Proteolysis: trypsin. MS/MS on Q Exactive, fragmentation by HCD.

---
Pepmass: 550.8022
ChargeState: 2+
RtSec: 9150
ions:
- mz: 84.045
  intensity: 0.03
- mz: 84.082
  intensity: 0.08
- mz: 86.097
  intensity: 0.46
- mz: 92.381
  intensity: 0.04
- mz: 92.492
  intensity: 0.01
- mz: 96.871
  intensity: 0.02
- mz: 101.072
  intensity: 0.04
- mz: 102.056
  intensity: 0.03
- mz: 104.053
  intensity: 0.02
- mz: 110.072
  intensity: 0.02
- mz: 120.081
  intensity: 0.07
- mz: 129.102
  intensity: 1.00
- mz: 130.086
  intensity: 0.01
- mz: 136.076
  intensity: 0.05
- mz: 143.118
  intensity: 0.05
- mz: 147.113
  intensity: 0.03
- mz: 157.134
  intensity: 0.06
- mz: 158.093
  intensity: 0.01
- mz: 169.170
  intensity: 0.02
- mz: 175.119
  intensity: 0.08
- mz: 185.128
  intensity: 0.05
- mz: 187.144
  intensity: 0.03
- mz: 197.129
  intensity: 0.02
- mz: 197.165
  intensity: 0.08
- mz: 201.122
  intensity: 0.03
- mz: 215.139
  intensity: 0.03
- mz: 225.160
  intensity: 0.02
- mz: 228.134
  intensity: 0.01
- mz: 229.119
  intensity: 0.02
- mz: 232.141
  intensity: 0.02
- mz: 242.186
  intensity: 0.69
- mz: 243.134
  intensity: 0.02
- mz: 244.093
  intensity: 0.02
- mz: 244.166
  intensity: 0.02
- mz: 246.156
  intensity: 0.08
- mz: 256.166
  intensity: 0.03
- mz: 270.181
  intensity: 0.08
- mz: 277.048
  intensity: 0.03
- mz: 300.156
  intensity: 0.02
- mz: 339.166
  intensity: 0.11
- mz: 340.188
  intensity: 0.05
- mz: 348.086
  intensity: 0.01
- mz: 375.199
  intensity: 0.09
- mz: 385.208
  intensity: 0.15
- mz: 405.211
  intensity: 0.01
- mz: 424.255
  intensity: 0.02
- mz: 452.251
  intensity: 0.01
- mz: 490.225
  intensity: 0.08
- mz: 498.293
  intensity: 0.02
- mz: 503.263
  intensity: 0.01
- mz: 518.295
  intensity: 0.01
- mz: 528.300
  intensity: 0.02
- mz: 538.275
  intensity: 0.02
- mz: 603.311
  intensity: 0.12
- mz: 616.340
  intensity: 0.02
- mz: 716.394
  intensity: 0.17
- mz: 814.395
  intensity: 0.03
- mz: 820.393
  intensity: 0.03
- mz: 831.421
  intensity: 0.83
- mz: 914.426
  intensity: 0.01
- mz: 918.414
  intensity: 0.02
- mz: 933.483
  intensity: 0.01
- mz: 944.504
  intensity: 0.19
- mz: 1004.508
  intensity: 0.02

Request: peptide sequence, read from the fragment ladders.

The precursor appears at m/z 550.8022 with charge 2+; its neutral mass is 1099.590 Da.

For the y series, read from the C-terminus and start from water plus a proton (19.018):
y1 175.119: +156.101 = R
y2 246.156: +71.037 = A
y3 375.199: +129.043 = E
y4 490.225: +115.026 = D
y5 603.311: +113.086 = L/I
y6 716.394: +113.083 = L/I
y7 831.421: +115.027 = D
y8 944.504: +113.083 = L/I
Beyond the last y ion, up to the whole peptide (MH+): 156.09 = V with the terminal +57.02

b-ion ladder, read starting at the N-terminus, from a single proton (1.007):
b2 270.181: +269.174 = maybe L/I + R; order not shown
b3 385.208: +115.027 = D
b4 498.293: +113.085 = L/I

[+57.0215]-VIDLLDEAR, calculated mass 1099.587 Da, is the peptide that was matched. The steps do not tell L from I, so the letters chosen there are not shown by the ladders.

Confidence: 85%
Assignments:
mz,ion
129.102,a1
831.421,y7
242.186,a2
86.097,Imm-L/I
944.504,y8
716.394,y6
385.208,b3
603.311,y5
375.199,y3
490.225,y4
270.181,b2
246.156,y2
175.119,y1
201.122,int ID-28
814.395,y7-17
84.045,Imm-E-18
102.056,Imm-E
498.293,b4
229.119,int ID
158.093,y1-17